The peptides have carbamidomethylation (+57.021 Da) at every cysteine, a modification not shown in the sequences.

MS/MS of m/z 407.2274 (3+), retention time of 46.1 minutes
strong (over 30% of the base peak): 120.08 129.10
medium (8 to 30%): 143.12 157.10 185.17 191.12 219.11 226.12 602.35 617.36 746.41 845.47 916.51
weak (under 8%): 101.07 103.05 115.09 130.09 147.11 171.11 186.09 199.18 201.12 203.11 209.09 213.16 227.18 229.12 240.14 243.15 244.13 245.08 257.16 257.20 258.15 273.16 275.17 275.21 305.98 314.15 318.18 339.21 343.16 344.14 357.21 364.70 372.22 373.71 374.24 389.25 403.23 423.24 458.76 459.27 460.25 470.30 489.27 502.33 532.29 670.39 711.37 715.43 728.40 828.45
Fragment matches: imm(F) = 120.08, a2 = 129.10, y1-NH3 = 130.09, internal AV-CO = 143.12, y1 = 147.11, b2 = 157.10, internal AV = 171.11, internal FA-CO = 191.12, internal VE-CO = 201.12, internal FA = 219.11, internal VE = 229.12, internal NK = 243.15, internal ED = 245.08, y2-H2O = 257.20, y2 = 275.21, internal DLN = 343.16, internal VED = 344.14, y6-H2O++ = 364.70, y3-NH3 = 372.22, y6++ = 373.71, y3 = 389.25, y7++ = 423.24, y8++ = 458.76, y4 = 502.33, y9++ = 532.29, y5 = 617.36, y6-H2O = 728.40, y6 = 746.41, y7-NH3 = 828.45, y7 = 845.47, y8 = 916.51
Putative peptide: GVFAVEDLNKK (confidence 99%)
Theoretical neutral mass: 1218.6608 Da; Error: -0.4 ppm; Explained intensity: 80%; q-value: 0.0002; Order taken from the database: G1-V2

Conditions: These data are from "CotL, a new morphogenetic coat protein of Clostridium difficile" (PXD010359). Source organism: Clostridioides difficile 630. Experimental condition: strain: 630; material: spores; extract: total spore proteins, urea 8 M. Cleavage enzyme: trypsin. For these measurements the instrument was Q Exactive HF and fragmentation was done by HCD.